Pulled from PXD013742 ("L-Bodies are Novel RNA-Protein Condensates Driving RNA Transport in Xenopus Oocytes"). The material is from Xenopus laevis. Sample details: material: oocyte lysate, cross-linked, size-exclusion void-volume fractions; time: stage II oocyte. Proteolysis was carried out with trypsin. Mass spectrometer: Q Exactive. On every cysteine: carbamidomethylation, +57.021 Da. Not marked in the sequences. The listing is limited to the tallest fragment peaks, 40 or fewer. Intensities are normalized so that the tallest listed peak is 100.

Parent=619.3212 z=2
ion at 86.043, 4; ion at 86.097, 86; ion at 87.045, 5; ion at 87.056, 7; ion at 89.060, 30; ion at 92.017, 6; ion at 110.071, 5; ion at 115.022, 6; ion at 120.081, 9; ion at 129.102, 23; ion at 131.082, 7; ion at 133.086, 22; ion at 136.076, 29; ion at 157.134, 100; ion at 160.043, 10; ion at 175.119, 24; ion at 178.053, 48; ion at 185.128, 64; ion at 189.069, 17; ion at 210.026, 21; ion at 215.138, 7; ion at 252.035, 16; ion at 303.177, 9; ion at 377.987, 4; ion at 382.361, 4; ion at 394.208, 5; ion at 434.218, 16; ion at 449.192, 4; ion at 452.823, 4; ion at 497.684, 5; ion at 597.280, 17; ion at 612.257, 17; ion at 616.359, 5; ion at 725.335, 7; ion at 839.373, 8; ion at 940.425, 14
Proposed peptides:
1) AILTNQYMQR [99%]
Elemental formula: C53H88N16O16S | Monoisotopic mass: 1236.6285 Da | Mass error: -0.5 ppm | Cleavages seen: 8 of 9 | Measured neutral mass: 1236.628 Da | Residues the ladder does not order: A1-I2
Assignments:
ion at 86.043, 4 (?); ion at 86.097, 86 (imm. L/I); ion at 87.045, 5 (?); ion at 87.056, 7 (imm. N); ion at 89.060, 30 (?); ion at 92.017, 6 (?); ion at 110.071, 5 (?); ion at 115.022, 6 (?); ion at 120.081, 9 (?); ion at 129.102, 23 (?); ion at 131.082, 7 (?); ion at 133.086, 22 (?); ion at 136.076, 29 (imm. Y); ion at 157.134, 100 (a(2)); ion at 160.043, 10 (?); ion at 175.119, 24 (y(1)); ion at 178.053, 48 (?); ion at 185.128, 64 (b(2)); ion at 189.069, 17 (?); ion at 210.026, 21 (?); ion at 215.138, 7 (int. LT); ion at 252.035, 16 (?); ion at 303.177, 9 (y(2)); ion at 377.987, 4 (?); ion at 382.361, 4 (?); ion at 394.208, 5 (?); ion at 434.218, 16 (y(3)); ion at 449.192, 4 (?); ion at 452.823, 4 (?); ion at 497.684, 5 (?); ion at 597.280, 17 (y(4)); ion at 612.257, 17 (?); ion at 616.359, 5 (?); ion at 725.335, 7 (y(5)); ion at 839.373, 8 (y(6)); ion at 940.425, 14 (y(7))